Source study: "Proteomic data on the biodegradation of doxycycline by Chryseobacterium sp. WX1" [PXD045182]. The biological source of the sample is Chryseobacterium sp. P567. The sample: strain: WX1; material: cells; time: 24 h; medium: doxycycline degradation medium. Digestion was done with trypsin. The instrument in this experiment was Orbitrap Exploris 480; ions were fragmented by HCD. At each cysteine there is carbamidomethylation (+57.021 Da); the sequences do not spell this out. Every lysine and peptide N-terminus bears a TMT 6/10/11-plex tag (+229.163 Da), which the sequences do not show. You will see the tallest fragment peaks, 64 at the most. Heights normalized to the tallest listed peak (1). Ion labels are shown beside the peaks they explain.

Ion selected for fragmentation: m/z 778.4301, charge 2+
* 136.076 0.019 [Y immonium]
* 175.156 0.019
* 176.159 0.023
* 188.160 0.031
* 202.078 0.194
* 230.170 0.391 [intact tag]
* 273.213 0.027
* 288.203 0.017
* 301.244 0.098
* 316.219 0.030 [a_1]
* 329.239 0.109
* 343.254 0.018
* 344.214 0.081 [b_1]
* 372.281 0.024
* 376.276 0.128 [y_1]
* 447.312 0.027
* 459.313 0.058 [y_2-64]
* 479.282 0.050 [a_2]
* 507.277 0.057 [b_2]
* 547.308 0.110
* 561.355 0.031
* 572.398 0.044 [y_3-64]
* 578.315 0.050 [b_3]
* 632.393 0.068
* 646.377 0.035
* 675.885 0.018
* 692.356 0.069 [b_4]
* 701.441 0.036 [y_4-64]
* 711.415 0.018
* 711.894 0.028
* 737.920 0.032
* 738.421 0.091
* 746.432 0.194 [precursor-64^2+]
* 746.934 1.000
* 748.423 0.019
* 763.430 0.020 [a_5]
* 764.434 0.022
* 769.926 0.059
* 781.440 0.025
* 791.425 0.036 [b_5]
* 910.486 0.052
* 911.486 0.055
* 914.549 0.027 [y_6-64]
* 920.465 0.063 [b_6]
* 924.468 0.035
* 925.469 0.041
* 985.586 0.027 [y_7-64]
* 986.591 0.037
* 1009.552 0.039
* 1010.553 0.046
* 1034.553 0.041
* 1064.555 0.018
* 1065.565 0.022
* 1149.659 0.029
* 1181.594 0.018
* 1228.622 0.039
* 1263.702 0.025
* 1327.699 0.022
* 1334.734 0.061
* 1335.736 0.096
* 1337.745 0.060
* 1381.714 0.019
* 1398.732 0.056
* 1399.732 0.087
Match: NYANVELM(+15.99)K, very likely, 90%
Modifications: oxidation on M8
Molecular formula: C63[13C]8H116N14[15N]2O20S
Calculated mass: 1554.8482 Da
Precursor error: -1.6 ppm
Cleavages seen: 7 of 8
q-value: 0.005
Precursor neutral mass: 1554.846 Da
Residues the ladder does not order: L7-M8